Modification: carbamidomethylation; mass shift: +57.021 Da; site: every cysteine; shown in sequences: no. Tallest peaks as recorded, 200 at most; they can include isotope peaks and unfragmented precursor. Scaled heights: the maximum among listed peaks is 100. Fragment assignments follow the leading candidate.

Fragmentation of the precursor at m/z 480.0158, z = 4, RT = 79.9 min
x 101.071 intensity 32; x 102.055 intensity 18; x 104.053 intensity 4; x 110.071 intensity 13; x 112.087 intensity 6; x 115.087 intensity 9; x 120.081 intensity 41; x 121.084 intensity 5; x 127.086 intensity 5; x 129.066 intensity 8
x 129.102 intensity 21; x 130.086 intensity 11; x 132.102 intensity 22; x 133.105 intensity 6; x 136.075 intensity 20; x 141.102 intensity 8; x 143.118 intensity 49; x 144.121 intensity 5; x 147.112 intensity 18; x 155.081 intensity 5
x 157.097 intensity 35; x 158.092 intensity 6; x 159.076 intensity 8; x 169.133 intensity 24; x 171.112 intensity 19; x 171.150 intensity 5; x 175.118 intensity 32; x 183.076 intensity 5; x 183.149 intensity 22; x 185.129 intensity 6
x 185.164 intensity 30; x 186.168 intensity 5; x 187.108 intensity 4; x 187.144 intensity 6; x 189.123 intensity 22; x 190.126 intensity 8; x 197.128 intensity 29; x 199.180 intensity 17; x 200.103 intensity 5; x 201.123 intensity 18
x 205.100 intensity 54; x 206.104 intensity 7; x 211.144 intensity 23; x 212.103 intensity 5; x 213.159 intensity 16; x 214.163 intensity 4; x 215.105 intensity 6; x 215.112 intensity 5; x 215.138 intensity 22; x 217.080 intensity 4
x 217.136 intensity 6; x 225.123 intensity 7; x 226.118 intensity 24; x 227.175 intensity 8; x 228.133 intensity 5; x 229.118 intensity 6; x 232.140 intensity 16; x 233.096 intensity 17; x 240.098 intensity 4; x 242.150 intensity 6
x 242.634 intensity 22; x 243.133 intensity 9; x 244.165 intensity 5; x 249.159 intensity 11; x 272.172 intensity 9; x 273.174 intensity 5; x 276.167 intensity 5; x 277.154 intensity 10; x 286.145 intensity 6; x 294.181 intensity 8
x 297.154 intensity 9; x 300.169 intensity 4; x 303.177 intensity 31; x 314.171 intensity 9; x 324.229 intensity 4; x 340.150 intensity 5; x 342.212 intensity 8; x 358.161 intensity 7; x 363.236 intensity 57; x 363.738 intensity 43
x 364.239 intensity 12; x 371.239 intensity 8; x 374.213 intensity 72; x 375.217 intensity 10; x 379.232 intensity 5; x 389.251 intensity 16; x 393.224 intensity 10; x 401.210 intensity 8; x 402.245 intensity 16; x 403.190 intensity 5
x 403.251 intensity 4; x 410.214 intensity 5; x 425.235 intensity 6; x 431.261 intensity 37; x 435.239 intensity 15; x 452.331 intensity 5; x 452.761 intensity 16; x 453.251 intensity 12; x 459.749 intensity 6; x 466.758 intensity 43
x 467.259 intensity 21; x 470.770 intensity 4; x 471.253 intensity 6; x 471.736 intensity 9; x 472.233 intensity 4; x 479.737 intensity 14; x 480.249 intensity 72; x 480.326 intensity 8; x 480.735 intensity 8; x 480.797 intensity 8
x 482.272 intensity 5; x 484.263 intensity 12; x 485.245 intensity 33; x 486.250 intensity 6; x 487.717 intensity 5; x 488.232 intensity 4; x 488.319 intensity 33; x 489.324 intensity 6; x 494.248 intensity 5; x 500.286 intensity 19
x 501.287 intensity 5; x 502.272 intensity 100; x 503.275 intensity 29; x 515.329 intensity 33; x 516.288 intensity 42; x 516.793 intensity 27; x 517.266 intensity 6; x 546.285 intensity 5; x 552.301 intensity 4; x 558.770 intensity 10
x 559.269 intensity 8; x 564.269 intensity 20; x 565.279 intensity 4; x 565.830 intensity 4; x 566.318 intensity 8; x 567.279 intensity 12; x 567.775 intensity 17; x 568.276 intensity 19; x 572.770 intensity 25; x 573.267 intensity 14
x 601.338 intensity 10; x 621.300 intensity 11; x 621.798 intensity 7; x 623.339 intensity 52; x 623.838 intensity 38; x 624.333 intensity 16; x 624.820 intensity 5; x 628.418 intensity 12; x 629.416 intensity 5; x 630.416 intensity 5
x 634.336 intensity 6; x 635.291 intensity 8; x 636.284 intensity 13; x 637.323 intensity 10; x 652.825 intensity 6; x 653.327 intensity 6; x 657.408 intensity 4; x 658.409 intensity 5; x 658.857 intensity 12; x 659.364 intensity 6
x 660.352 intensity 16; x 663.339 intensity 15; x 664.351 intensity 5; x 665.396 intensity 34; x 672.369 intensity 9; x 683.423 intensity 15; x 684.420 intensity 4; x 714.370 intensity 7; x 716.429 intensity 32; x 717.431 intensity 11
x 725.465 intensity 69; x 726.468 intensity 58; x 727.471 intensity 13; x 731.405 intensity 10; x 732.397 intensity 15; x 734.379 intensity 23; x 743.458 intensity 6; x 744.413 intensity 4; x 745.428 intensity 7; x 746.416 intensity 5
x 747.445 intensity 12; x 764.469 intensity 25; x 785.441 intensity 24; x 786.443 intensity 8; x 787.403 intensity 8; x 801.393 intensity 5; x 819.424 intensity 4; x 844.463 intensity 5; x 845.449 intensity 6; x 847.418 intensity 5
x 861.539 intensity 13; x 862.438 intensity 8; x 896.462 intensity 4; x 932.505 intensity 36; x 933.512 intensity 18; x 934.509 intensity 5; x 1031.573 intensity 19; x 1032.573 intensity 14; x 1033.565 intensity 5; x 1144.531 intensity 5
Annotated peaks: 175.118 -> y1; 232.140 -> y2; 303.177 -> y3; 374.213 -> y4; 502.272 -> y5; 601.338 -> y6; 787.403 -> y8; 213.159 -> b2; 785.441 -> b8; 393.224 -> b8²⁺; 932.505 -> b9; 466.758 -> b9²⁺; 1031.573 -> b10; 516.288 -> b10²⁺; 565.830 -> b11²⁺; 623.339 -> b12²⁺; 658.857 -> b13²⁺; 158.092 -> y1-NH3; 215.112 -> y2-NH3; 485.245 -> y5-NH3; 484.263 -> y10-H2O²⁺; 185.164 -> a2; 200.103 -> internal-AAG; 228.133 -> internal-GGL; 314.171 -> internal-VVD; 101.071 -> imm(Q); 110.071 -> imm(H); 112.087 -> imm(R-NH3); 120.081 -> imm(F); 121.084 -> imm(F)+i; 186.168 -> a2+i; 214.163 -> b2+i; 375.217 -> y4+i; 467.259 -> b9²⁺+i; 486.250 -> y5-NH3+i; 503.275 -> y5+i; 516.793 -> b10²⁺+i; 623.838 -> b12²⁺+i; 659.364 -> b13²⁺+i; 786.443 -> b8+i; 933.512 -> b9+i; 934.509 -> b9+2i; 1032.573 -> b10+i
Proposed peptide: IVHAHGGLFVVDAVQAAGR
Certainty: leaning
Competing matches: LVHAHGGLFVVDAVQAAGR (doubtful)
The I/L forms fit the peaks equally well.

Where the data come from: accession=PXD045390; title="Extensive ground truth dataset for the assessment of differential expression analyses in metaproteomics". Protein cleavage by trypsin. Instrument used: Orbitrap Exploris 480. Fragmentation used: HCD.